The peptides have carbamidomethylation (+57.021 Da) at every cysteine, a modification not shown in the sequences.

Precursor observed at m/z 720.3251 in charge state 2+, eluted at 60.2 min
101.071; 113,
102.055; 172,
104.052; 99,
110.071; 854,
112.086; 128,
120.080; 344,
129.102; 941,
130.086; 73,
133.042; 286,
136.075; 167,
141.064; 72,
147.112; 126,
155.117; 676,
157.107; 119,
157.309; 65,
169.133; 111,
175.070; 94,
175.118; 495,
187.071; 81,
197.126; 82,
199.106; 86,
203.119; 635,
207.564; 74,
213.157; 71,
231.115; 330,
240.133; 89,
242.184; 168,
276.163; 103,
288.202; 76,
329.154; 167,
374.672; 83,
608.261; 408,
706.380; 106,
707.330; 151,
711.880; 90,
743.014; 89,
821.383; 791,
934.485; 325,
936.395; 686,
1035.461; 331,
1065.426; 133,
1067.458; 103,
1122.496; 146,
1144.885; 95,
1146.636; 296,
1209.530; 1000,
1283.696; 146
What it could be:
#1 VMSSVDNVCCIR	99%
Theoretical neutral mass: 1438.6367 Da; Share of listed intensity explained: 42%; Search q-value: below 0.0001; Taxon: Mytilus edulis; Observed mass: 1438.636 Da; Residues the ladder does not order: V1-M2, D6-N7
Annotation: [(104.052, "imm M"), (112.086, "imm R-NH3"), (133.042, "imm C(cam)"), (157.107, "y1-H2O"), (175.070, "internal SS"), (175.118, "y1"), (203.119, "a2"), (231.115, "b2"), (288.202, "y2"), (608.261, "y4"), (707.330, "y5"), (936.395, "y7"), (1035.461, "y8"), (1122.496, "y9"), (1209.530, "y10")]

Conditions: The sample was obtained from Mytilus edulis. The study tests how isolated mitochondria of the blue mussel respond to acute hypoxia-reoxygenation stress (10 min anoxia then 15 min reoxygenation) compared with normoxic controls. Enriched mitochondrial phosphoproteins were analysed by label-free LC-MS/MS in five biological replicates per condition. Sample conditions: material: digestive gland mitochondria; extract: phosphoprotein enrichment; treatment: normoxic control. Protease for the digest: trypsin. For these measurements the instrument was Q Exactive.